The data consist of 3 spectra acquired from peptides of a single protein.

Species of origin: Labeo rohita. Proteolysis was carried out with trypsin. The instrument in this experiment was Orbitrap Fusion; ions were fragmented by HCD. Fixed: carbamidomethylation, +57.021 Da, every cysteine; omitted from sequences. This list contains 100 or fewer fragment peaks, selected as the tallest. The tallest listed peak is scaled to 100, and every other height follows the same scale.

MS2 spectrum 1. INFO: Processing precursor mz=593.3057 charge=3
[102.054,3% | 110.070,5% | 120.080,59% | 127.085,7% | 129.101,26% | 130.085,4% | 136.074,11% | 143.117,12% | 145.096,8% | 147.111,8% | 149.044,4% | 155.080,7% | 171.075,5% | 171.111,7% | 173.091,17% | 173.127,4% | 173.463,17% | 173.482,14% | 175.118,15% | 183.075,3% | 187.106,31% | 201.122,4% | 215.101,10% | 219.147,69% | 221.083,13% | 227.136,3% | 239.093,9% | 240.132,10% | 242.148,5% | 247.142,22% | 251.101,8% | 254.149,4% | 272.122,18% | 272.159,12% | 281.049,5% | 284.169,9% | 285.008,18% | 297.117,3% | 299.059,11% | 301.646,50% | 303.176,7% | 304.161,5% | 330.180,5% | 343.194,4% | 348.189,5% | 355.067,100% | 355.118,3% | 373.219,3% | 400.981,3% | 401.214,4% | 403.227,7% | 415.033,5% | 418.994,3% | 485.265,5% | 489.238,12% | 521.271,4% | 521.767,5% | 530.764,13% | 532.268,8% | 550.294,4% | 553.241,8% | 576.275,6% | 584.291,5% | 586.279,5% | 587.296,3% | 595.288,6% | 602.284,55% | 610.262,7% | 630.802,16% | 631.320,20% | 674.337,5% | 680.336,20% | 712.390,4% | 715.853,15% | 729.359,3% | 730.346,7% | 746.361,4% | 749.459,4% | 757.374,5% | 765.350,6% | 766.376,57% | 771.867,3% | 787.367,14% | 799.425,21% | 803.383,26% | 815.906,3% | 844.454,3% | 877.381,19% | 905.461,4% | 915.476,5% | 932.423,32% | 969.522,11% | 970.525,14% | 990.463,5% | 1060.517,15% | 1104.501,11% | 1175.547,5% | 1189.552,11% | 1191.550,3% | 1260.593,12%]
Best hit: FVTAVAEKEGDVEVER
Certainty: 0.99
Ions assigned: 219.147 (a2), 120.080 (immonium F), 766.376 (y14++), 932.423 (y8), 803.383 (y7), 247.142 (b2), 680.336 (y12++), 272.122 (int GDV), 630.802 (y11++), 1060.517 (y9), 175.118 (y1), 715.853 (y13++), 530.764 (y9++), 272.159 (int VTA), 1260.593 (y11), 1189.552 (y10), 532.268 (y4), 403.227 (y3), 595.288 (y10++), 348.189 (b3), 586.279 (y10-H2O++), 330.180 (b3-H2O), 304.161 (y2), 242.148 (int AVA), 757.374 (y14-H2O++), 401.214 (b4-H2O), 343.194 (int TAVA), 746.361 (y6), 254.149 (int VTA-H2O), 815.906 (y15++), 729.359 (b14-NH3++), 102.054 (immonium E), 587.296 (precursor-H2O+++)

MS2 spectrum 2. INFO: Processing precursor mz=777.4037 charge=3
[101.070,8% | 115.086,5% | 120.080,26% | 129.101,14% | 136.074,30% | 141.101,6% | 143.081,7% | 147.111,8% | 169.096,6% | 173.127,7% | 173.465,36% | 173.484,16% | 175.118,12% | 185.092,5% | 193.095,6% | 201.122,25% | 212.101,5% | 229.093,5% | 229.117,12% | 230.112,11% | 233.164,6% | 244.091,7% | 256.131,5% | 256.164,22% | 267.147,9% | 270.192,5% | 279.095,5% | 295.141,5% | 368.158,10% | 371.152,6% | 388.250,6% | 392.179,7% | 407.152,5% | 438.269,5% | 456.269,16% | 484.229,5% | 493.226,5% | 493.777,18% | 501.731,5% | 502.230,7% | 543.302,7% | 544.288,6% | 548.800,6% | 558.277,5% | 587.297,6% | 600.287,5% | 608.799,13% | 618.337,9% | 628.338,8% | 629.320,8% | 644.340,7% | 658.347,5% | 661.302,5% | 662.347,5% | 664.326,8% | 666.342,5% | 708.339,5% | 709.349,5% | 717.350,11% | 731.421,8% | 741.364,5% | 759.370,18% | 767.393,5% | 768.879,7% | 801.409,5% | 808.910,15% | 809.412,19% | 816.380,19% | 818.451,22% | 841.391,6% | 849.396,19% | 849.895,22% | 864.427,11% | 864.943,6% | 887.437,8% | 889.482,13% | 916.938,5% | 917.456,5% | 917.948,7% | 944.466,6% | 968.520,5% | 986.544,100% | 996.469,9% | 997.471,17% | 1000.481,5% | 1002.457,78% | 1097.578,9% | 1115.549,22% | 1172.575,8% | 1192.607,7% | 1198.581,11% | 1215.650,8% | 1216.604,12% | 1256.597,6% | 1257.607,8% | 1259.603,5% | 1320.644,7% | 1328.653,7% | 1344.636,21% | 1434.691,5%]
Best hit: RIWSTDQDITQPASLTEAGLK
Certainty: 0.99
Ions assigned: 986.544 (y10), 1002.457 (b8), 201.122 (int SL), 1115.549 (b9), 818.451 (y8), 1344.636 (b11), 493.777 (y10++), 759.370 (b6), 456.269 (b3), 129.101 (y1-H2O), 889.482 (y9), 608.799 (b10++), 229.117 (int DI), 1216.604 (b10), 1198.581 (b10-H2O), 230.112 (int TQ), 1097.578 (y11-NH3), 618.337 (y6), 887.437 (b7), 101.070 (immonium Q), 731.421 (y7), 147.111 (y1), 1215.650 (y12), 664.326 (b11-NH3++), 173.127 (int SL-CO), 244.091 (int DQ), 543.302 (b4), 644.340 (b5), 388.250 (y4), 548.800 (y11-H2O++), 169.096 (int PA), 141.101 (int PA-CO), 438.269 (b3-H2O), 558.277 (b9++), 270.192 (b2), 501.731 (b8++), 600.287 (b10-NH3++), 968.520 (y10-H2O), 212.101 (int TQ-H2O), 493.226 (b8-NH3++), 741.364 (b6-H2O)

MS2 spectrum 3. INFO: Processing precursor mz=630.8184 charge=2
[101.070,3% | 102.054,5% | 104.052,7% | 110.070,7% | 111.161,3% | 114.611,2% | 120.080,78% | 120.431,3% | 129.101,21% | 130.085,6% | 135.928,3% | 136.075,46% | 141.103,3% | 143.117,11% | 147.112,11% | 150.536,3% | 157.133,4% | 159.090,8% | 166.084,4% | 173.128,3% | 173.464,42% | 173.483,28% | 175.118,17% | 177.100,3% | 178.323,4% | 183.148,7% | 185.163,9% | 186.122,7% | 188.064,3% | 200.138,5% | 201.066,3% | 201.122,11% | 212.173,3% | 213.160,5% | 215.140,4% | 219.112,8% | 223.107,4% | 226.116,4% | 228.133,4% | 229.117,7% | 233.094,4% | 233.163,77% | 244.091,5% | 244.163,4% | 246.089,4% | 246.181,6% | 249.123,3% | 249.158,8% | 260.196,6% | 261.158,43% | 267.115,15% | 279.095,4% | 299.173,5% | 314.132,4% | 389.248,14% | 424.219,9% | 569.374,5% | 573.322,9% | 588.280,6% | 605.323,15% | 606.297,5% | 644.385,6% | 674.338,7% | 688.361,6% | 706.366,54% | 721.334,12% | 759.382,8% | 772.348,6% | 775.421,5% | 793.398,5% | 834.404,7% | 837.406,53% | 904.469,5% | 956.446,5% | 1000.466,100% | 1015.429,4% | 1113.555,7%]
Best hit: FLYMTTDLTR
Certainty: 0.99
Ions assigned: 1000.466 (y8), 120.080 (immonium F), 233.163 (a2), 706.366 (y6), 837.406 (y7), 136.075 (immonium Y), 261.158 (b2), 175.118 (y1), 605.323 (y5), 389.248 (y3), 201.122 (int DL-CO), 424.219 (b3), 1113.555 (y9), 229.117 (int DL), 104.052 (immonium M), 688.361 (y6-H2O), 233.094 (int MT)

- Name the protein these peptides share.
  Glutathione S-transferase kappa (ROHU_016791, A0A498NIZ5).

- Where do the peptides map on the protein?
  FLYMTTDLTR (63-72), FVTAVAEKEGDVEVER (102-117), RIWSTDQDITQPASLTEAGLK (125-145).

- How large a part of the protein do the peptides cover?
  Coverage 21% (47/227 residues).